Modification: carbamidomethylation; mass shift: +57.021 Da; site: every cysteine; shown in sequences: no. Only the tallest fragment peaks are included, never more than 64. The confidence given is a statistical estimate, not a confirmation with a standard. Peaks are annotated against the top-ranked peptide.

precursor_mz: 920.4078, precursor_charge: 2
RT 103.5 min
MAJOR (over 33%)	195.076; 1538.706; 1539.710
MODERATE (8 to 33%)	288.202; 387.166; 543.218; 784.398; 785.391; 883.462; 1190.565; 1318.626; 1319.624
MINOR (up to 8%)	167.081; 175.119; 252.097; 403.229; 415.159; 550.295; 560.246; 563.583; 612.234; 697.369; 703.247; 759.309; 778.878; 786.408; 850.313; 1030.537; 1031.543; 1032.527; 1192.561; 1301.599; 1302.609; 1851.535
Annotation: 175.119 (y1 +R); 288.202 (y2 +L); 403.229 (y3 +D); 550.295 (y4 +F); 697.369 (y5 +F); 784.398 (y6 +S); 883.462 (y7 +V); 1030.537 (y8 +F); 1190.565 (y9 +C); 1318.626 (y10 +Q); 1538.706 (y12 +GY); 1301.599 (y10-NH3); 1031.543 (y8 13C); 1302.609 (y10-NH3 13C); 1319.624 (y10 13C); 1539.710 (y12 13C)
Best match: (ac)-QMGYQCFVSFFDLR, probability 0.90
Molecular formula: C84H118N20O23S2
Theoretical neutral mass: 1838.8120 Da
Bond coverage: 11 of 13
Taxon: Homo sapiens
Order not shown by the fragments: Q1-M2, G3-Y4

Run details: The sample is from Homo sapiens. Cleaved with trypsin. Peptide fragmentation: HCD.